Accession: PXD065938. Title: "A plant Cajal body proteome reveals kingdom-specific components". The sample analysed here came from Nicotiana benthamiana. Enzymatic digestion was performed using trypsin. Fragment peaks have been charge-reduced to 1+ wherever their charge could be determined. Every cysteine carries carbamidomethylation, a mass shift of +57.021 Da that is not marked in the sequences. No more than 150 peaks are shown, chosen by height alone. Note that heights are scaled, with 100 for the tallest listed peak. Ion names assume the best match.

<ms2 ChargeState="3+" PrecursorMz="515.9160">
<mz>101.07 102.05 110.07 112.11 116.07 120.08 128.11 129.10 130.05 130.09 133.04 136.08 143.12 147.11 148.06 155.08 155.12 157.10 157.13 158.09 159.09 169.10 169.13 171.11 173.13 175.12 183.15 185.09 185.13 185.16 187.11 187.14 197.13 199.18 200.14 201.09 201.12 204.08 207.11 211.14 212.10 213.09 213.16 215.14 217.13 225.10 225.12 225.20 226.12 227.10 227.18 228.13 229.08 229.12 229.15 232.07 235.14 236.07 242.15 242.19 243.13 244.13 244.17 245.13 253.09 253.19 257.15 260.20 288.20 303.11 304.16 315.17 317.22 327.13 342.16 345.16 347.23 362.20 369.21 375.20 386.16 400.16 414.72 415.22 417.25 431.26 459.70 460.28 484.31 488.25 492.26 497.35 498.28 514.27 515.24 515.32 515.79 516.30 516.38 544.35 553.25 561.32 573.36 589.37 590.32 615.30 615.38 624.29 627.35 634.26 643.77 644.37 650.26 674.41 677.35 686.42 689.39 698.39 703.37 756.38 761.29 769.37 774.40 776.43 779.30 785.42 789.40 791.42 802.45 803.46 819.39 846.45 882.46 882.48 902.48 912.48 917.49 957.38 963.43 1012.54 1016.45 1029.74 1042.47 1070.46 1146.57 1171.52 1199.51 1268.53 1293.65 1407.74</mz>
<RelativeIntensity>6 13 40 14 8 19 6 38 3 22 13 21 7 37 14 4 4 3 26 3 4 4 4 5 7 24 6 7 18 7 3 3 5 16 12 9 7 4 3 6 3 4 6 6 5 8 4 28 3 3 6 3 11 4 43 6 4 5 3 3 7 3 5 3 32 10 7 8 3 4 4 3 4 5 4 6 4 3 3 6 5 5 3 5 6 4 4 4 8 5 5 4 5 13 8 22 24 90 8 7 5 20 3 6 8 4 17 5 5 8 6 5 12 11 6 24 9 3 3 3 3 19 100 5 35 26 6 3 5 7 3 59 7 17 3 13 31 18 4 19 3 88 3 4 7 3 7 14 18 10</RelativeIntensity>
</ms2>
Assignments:
y1+: 147.11
y2+: 260.20
y3+: 347.23
y8+: 912.48
y9++: 492.26
y10+: 1146.57
y11+: 1293.65
b2+: 253.09
b3+: 400.16
b5+: 634.26
b6++: 386.16
b8+: 957.38
b9+: 1070.46
b10+: 1199.51
b11++: 643.77
y1-H2O+: 129.10
y1-NH3+: 130.09
y2-H2O+: 242.19
b11-H2O+: 1268.53
a2+: 225.10
a9+: 1042.47
a10+: 1171.52
immonium E: 102.05
immonium H: 110.07
immonium F: 120.08
immonium Y: 136.08
Leading candidate: DHFYAHGEIESIK - confident
Modified residues: none
Mass error: +0.1 ppm
Intensity explained: 22%
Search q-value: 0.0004